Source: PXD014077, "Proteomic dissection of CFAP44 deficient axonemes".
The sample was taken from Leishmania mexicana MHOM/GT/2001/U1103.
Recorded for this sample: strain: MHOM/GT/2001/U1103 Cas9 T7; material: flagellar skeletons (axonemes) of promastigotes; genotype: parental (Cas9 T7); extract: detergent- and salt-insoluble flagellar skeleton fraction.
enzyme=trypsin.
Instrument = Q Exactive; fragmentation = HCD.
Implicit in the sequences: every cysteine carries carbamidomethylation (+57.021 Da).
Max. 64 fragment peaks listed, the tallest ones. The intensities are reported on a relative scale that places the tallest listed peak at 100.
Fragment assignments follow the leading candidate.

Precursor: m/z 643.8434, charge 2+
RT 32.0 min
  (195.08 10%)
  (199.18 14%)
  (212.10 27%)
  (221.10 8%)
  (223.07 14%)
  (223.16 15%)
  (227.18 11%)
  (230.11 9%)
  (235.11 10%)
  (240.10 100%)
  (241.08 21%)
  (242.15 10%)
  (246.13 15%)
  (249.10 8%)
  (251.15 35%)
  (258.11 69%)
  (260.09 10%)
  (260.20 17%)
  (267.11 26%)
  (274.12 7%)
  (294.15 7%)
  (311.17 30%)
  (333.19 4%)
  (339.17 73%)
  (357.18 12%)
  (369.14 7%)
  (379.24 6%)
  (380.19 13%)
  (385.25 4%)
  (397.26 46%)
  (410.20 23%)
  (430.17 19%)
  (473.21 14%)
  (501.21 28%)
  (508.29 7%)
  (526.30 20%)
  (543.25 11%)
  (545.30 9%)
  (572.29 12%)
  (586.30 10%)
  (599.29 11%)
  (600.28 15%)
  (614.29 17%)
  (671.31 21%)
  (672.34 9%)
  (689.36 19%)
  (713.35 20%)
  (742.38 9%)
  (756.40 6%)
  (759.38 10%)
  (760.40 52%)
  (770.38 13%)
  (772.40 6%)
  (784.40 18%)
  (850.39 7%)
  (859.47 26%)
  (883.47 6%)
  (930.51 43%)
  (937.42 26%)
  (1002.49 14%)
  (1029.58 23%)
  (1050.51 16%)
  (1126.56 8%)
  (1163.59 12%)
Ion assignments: 260.20: y(2), 397.26: y(3), 526.30: y(4), 689.36: y(5), 760.40: y(6), 859.47: y(7), 930.51: y(8), 1029.58: y(9), 258.11: b(2), 357.18: b(3), 379.24: y(3)-H2O, 508.29: y(4)-H2O, 672.34: y(5)-NH3, 742.38: y(6)-H2O, 240.10: b(2)-H2O, 241.08: b(2)-NH3, 339.17: b(3)-H2O, 410.20: b(4)-H2O, 230.11: a(2), 223.16: int. HL-CO, 235.11: int. AY, 242.15: int. AVA, 249.10: int. EH-H2O, 251.15: int. HL, 267.11: int. EH, 380.19: int. EHL, 430.17: int. YEH, 501.21: int. AYEH, 543.25: int. YEHL
First choice: EQVAVAYEHLK, 99%
Mods: none | Molecular formula: C58H91N15O18 | Calculated monoisotopic mass: 1285.6667 Da | Bonds covered: 8 of 10 | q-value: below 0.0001 | Neutral mass: 1285.672 Da
Probably co-isolated: ASGDYCIIISHNHETGR (3+), giving 333.19: y(3), 599.29: y(5), 850.39: y(7), 937.42: y(8), 1050.51: y(9), 1163.59: y(10)